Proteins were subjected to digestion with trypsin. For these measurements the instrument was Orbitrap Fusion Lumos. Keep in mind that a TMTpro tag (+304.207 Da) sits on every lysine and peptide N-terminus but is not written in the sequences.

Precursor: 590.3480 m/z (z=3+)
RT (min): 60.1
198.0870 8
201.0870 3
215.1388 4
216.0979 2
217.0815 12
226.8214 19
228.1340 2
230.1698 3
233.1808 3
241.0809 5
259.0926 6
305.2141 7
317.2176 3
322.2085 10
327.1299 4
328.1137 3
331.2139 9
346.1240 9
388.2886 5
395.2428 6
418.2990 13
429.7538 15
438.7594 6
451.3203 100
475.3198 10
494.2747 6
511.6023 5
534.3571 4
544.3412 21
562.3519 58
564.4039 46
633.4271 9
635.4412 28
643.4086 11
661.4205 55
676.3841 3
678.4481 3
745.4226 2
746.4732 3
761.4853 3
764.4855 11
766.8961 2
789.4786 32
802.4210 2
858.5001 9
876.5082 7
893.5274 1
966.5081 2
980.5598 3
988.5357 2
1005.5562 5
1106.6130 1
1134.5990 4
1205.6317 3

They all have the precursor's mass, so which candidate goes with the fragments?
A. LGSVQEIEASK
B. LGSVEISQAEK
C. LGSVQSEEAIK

Final answer: C, LGSVQSEEAIK. Ion matches (b and y): 8 for A, 6 for B and 15 for C.

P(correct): 0.99
Marked peaks: int. QS-H2O at 198.0870, int. EA at 201.0870, int. QS at 216.0979, int. SE at 217.0815, int. VQ at 228.1340, int. EE-H2O at 241.0809, int. EE at 259.0926, cleaved tag at 305.2141, int. SEE-H2O at 328.1137, int. SEE at 346.1240, b(1) at 418.2990, y(1) at 451.3203, b(2) at 475.3198, a(3) at 534.3571, b(3)-H2O at 544.3412, b(3) at 562.3519, y(2) at 564.4039, a(4) at 633.4271, y(3) at 635.4412, b(4)-H2O at 643.4086, b(4) at 661.4205, y(4)-H2O at 746.4732, a(5) at 761.4853, y(4) at 764.4855, b(5) at 789.4786, b(6)-H2O at 858.5001, b(6) at 876.5082, y(5) at 893.5274, y(6) at 980.5598, b(7)-NH3 at 988.5357, b(7) at 1005.5562, b(8) at 1134.5990, b(9) at 1205.6317